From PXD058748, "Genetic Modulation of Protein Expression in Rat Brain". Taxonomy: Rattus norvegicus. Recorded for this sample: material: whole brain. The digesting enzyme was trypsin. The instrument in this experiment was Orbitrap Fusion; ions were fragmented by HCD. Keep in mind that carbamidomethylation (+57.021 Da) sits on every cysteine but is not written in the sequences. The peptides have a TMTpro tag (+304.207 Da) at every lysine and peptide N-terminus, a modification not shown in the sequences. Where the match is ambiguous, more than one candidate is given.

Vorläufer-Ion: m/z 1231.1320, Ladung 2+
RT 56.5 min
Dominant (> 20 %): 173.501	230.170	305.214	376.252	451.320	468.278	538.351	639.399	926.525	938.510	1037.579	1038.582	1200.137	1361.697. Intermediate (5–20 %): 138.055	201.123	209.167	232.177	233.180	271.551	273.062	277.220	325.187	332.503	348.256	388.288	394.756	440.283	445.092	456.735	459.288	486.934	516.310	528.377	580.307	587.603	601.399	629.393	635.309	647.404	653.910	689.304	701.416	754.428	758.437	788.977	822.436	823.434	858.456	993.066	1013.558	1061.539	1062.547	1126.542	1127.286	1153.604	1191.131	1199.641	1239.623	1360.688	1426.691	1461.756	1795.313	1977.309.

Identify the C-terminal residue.
Lysine (K).

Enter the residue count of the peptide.
A total of 18 residues.

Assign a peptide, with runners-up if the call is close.
AM[Oxidation]GIETSDIADVPSDTSK
Confidence: 0.99

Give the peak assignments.
y(6) 938.510, b(1) 376.252, y(3) 639.399, cleaved tag 305.214, y(1) 451.320, y(2) 538.351, y(7) isotope 1038.582, y(7) 1037.579, b(8)-CH4SO isotope 1062.547, b(3)-CH4SO 516.310, b(8)-CH4SO 1061.539, a(1) 348.256, b(4)-CH4SO 629.393, b(2)-CH4SO 459.288, b(3) 580.307, b(5)-CH4SO 758.437, b(11)-CH4SO 1360.688, y(4) 754.428, b(5) 822.436

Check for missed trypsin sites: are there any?
None present.

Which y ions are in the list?
y1, y2, y3, y4, y6 and y7.